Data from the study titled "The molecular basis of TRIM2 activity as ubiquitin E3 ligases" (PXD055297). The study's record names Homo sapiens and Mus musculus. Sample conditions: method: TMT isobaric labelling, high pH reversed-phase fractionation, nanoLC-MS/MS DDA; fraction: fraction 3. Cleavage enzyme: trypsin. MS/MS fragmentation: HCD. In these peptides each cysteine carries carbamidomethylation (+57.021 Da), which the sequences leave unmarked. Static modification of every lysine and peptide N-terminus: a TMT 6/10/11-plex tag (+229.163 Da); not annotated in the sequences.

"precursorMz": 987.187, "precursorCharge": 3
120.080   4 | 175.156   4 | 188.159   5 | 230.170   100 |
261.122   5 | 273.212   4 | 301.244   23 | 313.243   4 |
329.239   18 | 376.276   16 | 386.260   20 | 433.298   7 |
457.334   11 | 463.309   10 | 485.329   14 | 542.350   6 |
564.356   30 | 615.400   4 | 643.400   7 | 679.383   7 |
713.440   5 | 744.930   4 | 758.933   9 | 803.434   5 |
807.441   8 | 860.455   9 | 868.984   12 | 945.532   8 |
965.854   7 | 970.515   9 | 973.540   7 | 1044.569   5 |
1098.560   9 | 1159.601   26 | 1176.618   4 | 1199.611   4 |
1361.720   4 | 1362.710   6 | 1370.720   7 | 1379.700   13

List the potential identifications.
VGVGTCGIADKPM[+15.9949]TQYQDTSK 99%

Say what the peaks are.
230.170 (whole tag), 301.244 (a1), 329.239 (b1), 376.276 (y1), 386.260 (b2), 457.334 (a3), 463.309 (y2), 485.329 (b3), 542.350 (b4), 564.356 (y3), 615.400 (a5), 643.400 (b5), 679.383 (y4), 758.933 (b11^2), 803.434 (b6), 807.441 (y5), 860.455 (b7), 965.854 (precursor-CH4SO^3), 970.515 (y6), 973.540 (b8), 1044.569 (b9), 1098.560 (y7), 1159.601 (b10), 1199.611 (y8), 1379.700 (y10-CH4SO)

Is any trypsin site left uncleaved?
There are none.

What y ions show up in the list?
y1, y2, y3, y4, y5, y6, y7 and y8.

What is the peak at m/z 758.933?
The ion b11^2 accounts for m/z 758.933: the first 11 residues (VGVGTCGIADK), charge 2+.